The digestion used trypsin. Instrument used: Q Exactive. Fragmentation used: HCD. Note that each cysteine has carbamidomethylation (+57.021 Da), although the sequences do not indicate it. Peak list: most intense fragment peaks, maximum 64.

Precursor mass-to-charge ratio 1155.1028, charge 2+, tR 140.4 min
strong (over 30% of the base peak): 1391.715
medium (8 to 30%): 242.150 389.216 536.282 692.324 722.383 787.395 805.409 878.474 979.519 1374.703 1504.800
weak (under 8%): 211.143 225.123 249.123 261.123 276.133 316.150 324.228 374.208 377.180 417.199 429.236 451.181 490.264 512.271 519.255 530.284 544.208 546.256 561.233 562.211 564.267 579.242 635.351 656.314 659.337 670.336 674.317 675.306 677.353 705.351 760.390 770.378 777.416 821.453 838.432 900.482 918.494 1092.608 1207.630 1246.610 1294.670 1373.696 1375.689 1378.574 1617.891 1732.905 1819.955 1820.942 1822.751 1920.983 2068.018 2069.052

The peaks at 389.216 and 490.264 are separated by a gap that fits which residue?
The gap is 101.048, which matches threonine (T), residue mass 101.048.

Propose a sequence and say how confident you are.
{"IQFTSDLLPSDITGVSVFNQK": 0.99}

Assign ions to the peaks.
{"y4": 536.28, "y5": 635.35, "y6": 722.38, "y7": 821.45, "y8": 878.47, "y9": 979.52, "y10": 1092.61, "y11": 1207.63, "y12": 1294.67, "y13": 1391.72, "y14": 1504.80, "y15": 1617.89, "y16": 1732.91, "y17": 1819.96, "b2": 242.15, "b3": 389.22, "b4": 490.26, "b6": 692.32, "b7": 805.41, "b8": 918.49, "b18": 1920.98, "y4-NH3": 519.26, "y6-NH3": 705.35, "y13-H2O": 1373.70, "y13-NH3": 1374.70, "b2-NH3": 225.12, "b6-H2O": 674.32, "b6-NH3": 675.31, "b7-H2O": 787.40, "b8-H2O": 900.48, "a7": 777.42, "LP internal": 211.14, "FT internal": 249.12, "QF internal": 276.13, "SDL internal": 316.15, "LLP internal": 324.23, "QFT internal": 377.18, "TSDL internal": 417.20, "SDLL internal": 429.24, "FTSD internal": 451.18}
Another precursor seems to contribute: YPIISIEDPMSENDWEGWK [z=2] - b2 261.12, b3 374.21, b11 1246.61, y11 1378.57, y15 1822.75